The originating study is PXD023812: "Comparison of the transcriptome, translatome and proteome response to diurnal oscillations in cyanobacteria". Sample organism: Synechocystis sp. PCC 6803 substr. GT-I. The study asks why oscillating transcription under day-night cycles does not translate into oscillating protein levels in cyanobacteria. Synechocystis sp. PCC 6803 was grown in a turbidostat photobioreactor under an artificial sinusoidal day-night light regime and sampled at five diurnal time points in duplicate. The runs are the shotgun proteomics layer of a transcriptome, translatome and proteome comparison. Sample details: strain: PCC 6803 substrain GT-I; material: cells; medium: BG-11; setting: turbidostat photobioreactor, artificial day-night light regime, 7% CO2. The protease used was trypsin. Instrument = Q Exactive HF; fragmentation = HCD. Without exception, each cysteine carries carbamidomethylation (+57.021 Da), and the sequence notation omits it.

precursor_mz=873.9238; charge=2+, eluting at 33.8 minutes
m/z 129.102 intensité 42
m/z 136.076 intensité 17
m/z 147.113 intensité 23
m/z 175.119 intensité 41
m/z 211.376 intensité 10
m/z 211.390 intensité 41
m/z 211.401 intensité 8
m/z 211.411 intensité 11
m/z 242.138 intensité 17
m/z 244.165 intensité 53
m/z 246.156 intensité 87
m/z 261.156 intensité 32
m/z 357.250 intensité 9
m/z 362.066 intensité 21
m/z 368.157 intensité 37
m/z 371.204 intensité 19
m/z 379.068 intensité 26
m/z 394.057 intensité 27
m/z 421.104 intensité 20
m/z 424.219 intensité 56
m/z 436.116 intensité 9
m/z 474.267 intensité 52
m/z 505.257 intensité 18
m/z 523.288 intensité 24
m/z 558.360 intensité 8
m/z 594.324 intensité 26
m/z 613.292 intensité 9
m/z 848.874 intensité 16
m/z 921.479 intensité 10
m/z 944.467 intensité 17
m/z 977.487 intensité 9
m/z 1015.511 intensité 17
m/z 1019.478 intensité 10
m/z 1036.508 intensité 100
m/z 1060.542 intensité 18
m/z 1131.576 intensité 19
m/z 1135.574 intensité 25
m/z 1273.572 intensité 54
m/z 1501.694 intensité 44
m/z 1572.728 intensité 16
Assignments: y1 (175.12) | y2 (246.16) | y4 (474.27) | y8^2 (505.26) | b3 (368.16) | b10 (1273.57) | b12 (1501.69) | b13 (1572.73) | Imm-Y (136.08)
Peptide matches: {"[Gln->pyro-Glu]-QQQIQEYRTDVEAR": 0.90}
Molecular formula: C73H115N23O27
Calculated mass: 1745.8333 Da
Explained intensity: 33%
Cleavages seen: 5 of 13
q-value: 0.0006
From protein: Sll0565 protein (sll0565, P74742)
Measured neutral mass: 1745.833 Da
Order not fixed by the main ion series: Q1-Q3, I4-E6, Y7-D10, V11-E12